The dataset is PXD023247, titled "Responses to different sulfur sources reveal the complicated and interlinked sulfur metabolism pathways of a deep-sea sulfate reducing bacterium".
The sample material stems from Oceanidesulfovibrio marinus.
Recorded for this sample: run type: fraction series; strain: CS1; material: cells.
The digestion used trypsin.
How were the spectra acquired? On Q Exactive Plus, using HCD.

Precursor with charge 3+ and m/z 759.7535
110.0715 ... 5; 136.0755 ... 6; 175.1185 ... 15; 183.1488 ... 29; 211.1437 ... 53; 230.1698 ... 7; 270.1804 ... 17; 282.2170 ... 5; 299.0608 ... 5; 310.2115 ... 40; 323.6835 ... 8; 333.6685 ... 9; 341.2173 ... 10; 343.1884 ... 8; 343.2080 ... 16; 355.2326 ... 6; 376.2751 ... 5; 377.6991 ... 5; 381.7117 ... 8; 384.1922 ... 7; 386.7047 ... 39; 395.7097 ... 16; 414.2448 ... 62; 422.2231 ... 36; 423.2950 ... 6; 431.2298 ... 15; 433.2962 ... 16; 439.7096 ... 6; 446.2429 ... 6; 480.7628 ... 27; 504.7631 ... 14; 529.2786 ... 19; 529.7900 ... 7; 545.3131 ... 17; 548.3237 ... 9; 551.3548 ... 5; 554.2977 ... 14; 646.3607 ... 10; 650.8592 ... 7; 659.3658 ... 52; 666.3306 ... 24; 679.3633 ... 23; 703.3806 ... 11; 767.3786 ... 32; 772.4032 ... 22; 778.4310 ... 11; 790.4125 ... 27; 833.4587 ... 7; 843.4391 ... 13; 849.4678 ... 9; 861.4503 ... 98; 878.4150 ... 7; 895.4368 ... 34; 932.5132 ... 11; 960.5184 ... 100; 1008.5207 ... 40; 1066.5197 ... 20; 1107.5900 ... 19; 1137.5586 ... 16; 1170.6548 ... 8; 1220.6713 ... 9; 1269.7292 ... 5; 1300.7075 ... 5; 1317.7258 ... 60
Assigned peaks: [(175.1185, "y1"), (343.2080, "y3"), (414.2448, "y4"), (666.3306, "y6"), (333.6685, "y6++"), (767.3786, "y7"), (384.1922, "y7++"), (895.4368, "y8"), (1008.5207, "y9"), (504.7631, "y9++"), (1107.5900, "y10"), (554.2977, "y10++"), (1220.6713, "y11"), (1317.7258, "y12"), (659.3658, "y12++"), (446.2429, "b2"), (545.3131, "b3"), (646.3607, "b4"), (703.3806, "b5"), (790.4125, "b6"), (861.4503, "b7"), (960.5184, "b8"), (1170.6548, "b10"), (1269.7292, "b11"), (878.4150, "y8-NH3"), (439.7096, "y8-NH3++"), (1300.7075, "y12-NH3"), (650.8592, "y12-NH3++"), (772.4032, "b6-H2O"), (843.4391, "b7-H2O"), (833.4587, "a7"), (183.1488, "internal-PL-CO"), (211.1437, "internal-PL"), (310.2115, "internal-VPL"), (341.2173, "internal-VLQ"), (423.2950, "internal-PLVL"), (551.3548, "internal-PLVLQ"), (110.0715, "immonium H"), (230.1698, "tag ion")]
Sequence: [TMT6plex]-SEVTGSAVPLVLQTHDAPAR
Conf.: almost certain
Molecular formula: C96[13C]4H166N27[15N]O32; Cleavages seen: 16 of 19; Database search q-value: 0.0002; Measured neutral mass: 2276.239 Da